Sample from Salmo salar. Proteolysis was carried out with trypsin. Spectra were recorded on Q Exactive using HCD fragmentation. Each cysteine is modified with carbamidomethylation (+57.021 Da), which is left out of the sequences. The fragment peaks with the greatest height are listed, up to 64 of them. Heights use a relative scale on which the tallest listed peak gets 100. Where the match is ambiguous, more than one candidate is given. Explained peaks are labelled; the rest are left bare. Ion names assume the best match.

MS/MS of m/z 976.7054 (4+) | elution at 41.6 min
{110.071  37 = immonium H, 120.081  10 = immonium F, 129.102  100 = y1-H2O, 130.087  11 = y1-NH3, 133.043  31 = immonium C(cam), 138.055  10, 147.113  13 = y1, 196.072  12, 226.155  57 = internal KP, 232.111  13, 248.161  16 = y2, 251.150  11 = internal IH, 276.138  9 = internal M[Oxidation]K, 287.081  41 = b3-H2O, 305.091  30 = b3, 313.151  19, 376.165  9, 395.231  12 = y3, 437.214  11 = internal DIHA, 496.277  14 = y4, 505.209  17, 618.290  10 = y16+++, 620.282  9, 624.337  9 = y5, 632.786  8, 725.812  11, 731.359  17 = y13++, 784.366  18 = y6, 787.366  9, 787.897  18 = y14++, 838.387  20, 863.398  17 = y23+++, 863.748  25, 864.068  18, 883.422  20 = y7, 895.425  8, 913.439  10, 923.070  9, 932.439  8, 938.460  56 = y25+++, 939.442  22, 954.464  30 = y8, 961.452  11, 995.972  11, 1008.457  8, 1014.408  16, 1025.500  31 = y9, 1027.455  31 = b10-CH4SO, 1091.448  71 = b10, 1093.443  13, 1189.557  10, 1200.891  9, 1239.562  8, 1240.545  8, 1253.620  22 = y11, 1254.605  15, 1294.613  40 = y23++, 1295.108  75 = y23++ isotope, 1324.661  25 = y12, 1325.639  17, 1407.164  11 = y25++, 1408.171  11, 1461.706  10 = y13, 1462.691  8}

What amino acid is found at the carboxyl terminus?
Lysine [K].

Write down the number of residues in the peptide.
The peptide is 35 residues long.

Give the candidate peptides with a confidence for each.
GSCVEAM[Oxidation]KPDPKPDGLSEHYDIHADIAAVCQTFTK - confident